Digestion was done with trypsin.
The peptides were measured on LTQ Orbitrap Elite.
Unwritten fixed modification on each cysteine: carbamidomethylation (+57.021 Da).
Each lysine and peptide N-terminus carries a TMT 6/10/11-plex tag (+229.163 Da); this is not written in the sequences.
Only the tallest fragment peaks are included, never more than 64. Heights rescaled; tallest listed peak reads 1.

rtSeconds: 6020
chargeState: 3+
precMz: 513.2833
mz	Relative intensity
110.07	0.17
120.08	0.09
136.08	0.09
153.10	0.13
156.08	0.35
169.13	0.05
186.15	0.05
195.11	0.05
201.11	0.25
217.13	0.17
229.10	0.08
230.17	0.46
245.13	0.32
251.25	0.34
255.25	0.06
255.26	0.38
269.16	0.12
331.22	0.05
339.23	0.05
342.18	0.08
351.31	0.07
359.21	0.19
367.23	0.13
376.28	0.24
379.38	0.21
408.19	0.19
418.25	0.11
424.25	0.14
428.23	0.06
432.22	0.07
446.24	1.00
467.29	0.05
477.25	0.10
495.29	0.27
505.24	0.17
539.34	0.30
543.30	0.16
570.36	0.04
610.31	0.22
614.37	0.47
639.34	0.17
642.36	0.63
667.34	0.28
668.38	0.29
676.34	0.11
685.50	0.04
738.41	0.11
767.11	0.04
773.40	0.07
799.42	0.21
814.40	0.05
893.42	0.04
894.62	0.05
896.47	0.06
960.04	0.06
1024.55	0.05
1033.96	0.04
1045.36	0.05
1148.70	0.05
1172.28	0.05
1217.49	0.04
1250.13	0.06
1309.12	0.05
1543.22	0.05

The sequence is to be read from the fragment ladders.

The uncharged mass of the precursor at m/z 513.2833 (3+) is 1536.828 Da.

Starting from water plus a proton (19.018), the y series reads from the C-terminus:
y1 376.28: +357.26 = K(+229.16)
y2 539.34: +163.06 = Y
y3 668.38: +129.04 = E
y4 799.42: +131.04 = M
y5 896.47: +97.05 = P
Spacing between the final y ion and MH+: 641.37 = an unread stretch

The b ladder begins at 1.007 (a proton) and is read from the N-terminus:
b1 359.21: +358.20 = E with the terminal +229.16
b2 446.24: +87.03 = S
b3 543.30: +97.06 = P
b4 642.36: +99.06 = V

This spectrum was matched to ESPVPMEYK, which has a computed mass of 1536.826 Da.

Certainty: 99%
Ions assigned:
m/z 136.08: Y immonium
m/z 230.17: tag ion
m/z 331.22: a1
m/z 359.21: b1
m/z 376.28: y1
m/z 418.25: a2
m/z 428.23: b2-18
m/z 446.24: b2
m/z 539.34: y2
m/z 543.30: b3
m/z 614.37: a4
m/z 642.36: b4
m/z 668.38: y3
m/z 799.42: y4
m/z 896.47: y5